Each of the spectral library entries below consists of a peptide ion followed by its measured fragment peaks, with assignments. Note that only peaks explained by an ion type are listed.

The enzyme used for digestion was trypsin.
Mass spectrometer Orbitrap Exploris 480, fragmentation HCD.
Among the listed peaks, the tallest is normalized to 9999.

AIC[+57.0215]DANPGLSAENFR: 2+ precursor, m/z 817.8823
990.500  9999 = y9;
1104.545  2813 = y10;
723.342  1773 = y6;
133.043  1390 = immonium C(cam);
276.065  1261 = internal C[+57.0215]D;
157.133  1204 = a2;
347.101  1121 = internal C[+57.0215]DA;
1290.610  1082 = y12;
461.142  1030 = internal C[+57.0215]DAN;
893.447  884 = y8;
1175.581  870 = y11;
1450.641  712 = y13;
460.187  689 = b4;
345.159  630 = b3;
531.223  625 = b5;
636.310  609 = y5;
645.266  534 = b6;
495.753  509 = y9^2;
836.424  507 = y7;
185.128  501 = b2;
175.119  459 = y1;
972.492  389 = y9-H2O;
436.230  388 = y3;
973.481  384 = y9-NH3;
1087.525  340 = y10-NH3;
1086.534  322 = y10-H2O;
565.273  319 = y4;
503.231  305 = a5;
628.240  249 = b6-NH3;
552.777  205 = y10^2;
322.186  195 = y2;
487.238  176 = y9-NH3^2;
717.306  172 = y13-NH3^2;
617.269  168 = a6;
120.081  162 = immonium F;
389.147  159 = internal IC[+57.0215]D;
391.160  155 = internal ENF;
1273.583  145 = y12-NH3;
513.213  138 = b5-H2O;
912.429  135 = b9;
274.122  122 = internal IC[+57.0215]
Assignment confidence: near certain

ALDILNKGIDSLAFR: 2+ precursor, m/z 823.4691
878.470  9999 = y8;
300.154  6747 = b3;
1120.611  6613 = y10;
413.238  4706 = b4;
814.954  4445 = p-NH3^2;
1233.691  4193 = y11;
1006.563  3954 = y9;
673.892  2924 = y12^2;
593.341  2838 = y5;
341.220  2638 = internal ILN;
385.244  2540 = a4;
175.119  2265 = y1;
120.080  2227 = immonium F;
731.398  2153 = y13^2;
708.365  1679 = y6;
157.133  1522 = a2;
1103.596  1518 = y10-NH3;
185.129  1423 = b2;
821.455  1384 = y7;
526.319  1348 = b5;
456.246  1327 = internal DILN;
617.350  1237 = y11^2;
1053.591  1061 = b10;
560.808  884 = y10^2;
825.491  801 = b8;
393.224  778 = y3;
1461.810  681 = y13;
1216.667  667 = y11-NH3
Assignment confidence: near certain

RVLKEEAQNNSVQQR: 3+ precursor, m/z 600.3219
594.648  9999 = p-NH3^3;
845.422  5100 = y7;
617.336  4497 = y5;
731.379  3741 = y6;
431.236  2884 = y3;
530.305  2020 = y4;
369.263  1992 = b3;
594.318  1625 = p-H2O^3;
583.299  1411 = b10-NH3^2;
477.773  1396 = b8^2;
175.119  1363 = y1;
973.480  1361 = y8;
102.055  1319 = immonium E;
101.071  1250 = immonium Q;
755.444  1200 = b6;
413.742  1122 = b7^2;
591.810  1100 = b10^2;
826.483  1028 = b7;
526.283  932 = b9-NH3^2;
303.177  922 = y2;
304.698  919 = b5-H2O^2;
534.795  894 = b9^2;
954.538  827 = b8;
497.355  748 = b4;
956.457  746 = y8-NH3;
828.390  711 = y7-NH3;
378.224  698 = b6^2;
626.819  676 = b11-NH3^2;
737.435  598 = b6-H2O;
200.103  567 = internal AQ;
1044.520  563 = y9;
714.356  561 = y6-NH3;
608.385  500 = b5-H2O;
256.176  493 = b2;
469.260  474 = b8-NH3^2;
798.487  415 = a7;
676.355  384 = b12-NH3^2;
313.703  379 = b5^2;
259.092  377 = internal EE;
468.766  364 = b8-H2O^2;
183.077  331 = internal EA-H2O;
635.331  313 = b11^2;
341.265  294 = a3;
404.735  293 = b7-H2O^2;
727.448  250 = a6;
487.244  245 = y8^2;
1027.498  240 = y9-NH3;
478.733  234 = y8-NH3^2;
715.856  230 = y12^2;
286.150  230 = y2-NH3;
229.094  225 = internal NN;
201.087  215 = internal EA
Assignment confidence: near certain

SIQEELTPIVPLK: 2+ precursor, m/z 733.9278
357.249  9999 = y3;
101.071  6432 = immonium Q;
173.128  6272 = a2;
666.452  5695 = y6;
624.863  3915 = y11-H2O^2;
767.501  3639 = y7;
1138.669  3509 = y10;
1009.633  3207 = y9;
201.123  2780 = b2;
880.590  2642 = y8;
147.113  2410 = y1;
129.102  2347 = y1-H2O;
329.183  2150 = b3;
456.320  1496 = y4;
1266.730  1263 = y11;
587.262  1173 = b5;
458.222  1010 = b4;
102.055  860 = immonium E;
1249.704  814 = y11-NH3
Assignment confidence: near certain

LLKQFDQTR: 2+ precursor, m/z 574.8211
461.741  9999 = y7^2;
794.379  9207 = y6;
922.474  6719 = y7;
175.119  6180 = y1;
120.081  5918 = immonium F;
666.320  4567 = y5;
199.180  3604 = a2;
518.285  2119 = y8^2;
404.227  1817 = y3;
519.252  1315 = y4;
101.071  1124 = immonium Q;
453.231  1100 = y7-NH3^2;
227.176  1022 = b2;
483.332  956 = b4;
158.092  952 = y1-NH3
Assignment confidence: very likely